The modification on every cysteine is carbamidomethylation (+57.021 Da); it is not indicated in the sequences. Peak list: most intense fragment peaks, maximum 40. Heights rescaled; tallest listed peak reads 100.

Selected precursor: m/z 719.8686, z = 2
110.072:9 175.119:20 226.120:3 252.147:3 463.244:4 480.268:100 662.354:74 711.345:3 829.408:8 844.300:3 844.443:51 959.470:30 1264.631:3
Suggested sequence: DPGALRPHDPAHR
Confidence: 0.90
Modifications: none; Theoretical neutral mass: 1437.7225 Da; Mass error: +0.1 ppm; Matched intensity: 96%; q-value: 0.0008; Species: Homo sapiens; Order not fixed by the main ion series: P2-R6, P7-H8, P10-H12
What each peak is: 175.119 [y1] | 480.268 [y4] | 829.408 [y7] | 662.354 [y12++] | 844.443 [b8] | 959.470 [b9] | 463.244 [y4-NH3] | 226.120 [internal-PGA] | 110.072 [imm(H)]

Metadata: Origin (species): Homo sapiens. The sample: strain: HepG2; material: cells; genotype: FLAG-tagged Fam20C overexpression; extract: anti-FLAG immunoprecipitation, in-gel digest. Proteins were cut into peptides with trypsin. For these measurements the instrument was Q Exactive and fragmentation was done by HCD.